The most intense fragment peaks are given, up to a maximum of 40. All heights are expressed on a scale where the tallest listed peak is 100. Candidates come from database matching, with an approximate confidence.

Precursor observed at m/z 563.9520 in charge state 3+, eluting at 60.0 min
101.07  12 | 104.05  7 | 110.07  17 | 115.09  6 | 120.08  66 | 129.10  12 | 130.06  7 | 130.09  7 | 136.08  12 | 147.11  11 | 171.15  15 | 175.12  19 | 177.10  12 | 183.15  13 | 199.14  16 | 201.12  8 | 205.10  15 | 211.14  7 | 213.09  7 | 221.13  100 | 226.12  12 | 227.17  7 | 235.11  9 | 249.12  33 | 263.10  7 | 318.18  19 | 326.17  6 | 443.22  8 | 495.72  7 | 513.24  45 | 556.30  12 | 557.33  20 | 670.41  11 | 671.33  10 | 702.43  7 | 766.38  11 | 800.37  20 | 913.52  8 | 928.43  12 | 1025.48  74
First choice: TFIGFVPQEDIMHR - near certain
Mods: none
Theoretical neutral mass: 1688.8345 Da
Intensity explained: 70%
Cleavages seen: 8 of 13
Order not shown by the fragments: T1-F2, I3-V6, M12-H13
Peaks accounted for: 101.07 -> immonium Q, 104.05 -> immonium M, 110.07 -> immonium H, 120.08 -> immonium F, 175.12 -> y1, 177.10 -> int. GF-CO, 205.10 -> int. GF, 221.13 -> a2, 226.12 -> int. PQ, 249.12 -> b2, 318.18 -> int. FIG, 443.22 -> y3, 513.24 -> y8++, 556.30 -> y4, 671.33 -> y5, 800.37 -> y6, 928.43 -> y7, 1025.48 -> y8

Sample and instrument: The origin of the sample is Actinia fragacea. SDT lysis with sonication (tissues homogenised), FASP with trypsin digestion, C18 desalting; nano-LC-MS/MS on PepMap C18 column, Q Exactive HF, positive mode, data-dependent top-15 acquisition. Recorded for this sample: material: nematocysts; extract: SDT buffer protein extract, trypsin digest. Cleaved with trypsin. The experiment used Q Exactive HF as its mass spectrometer.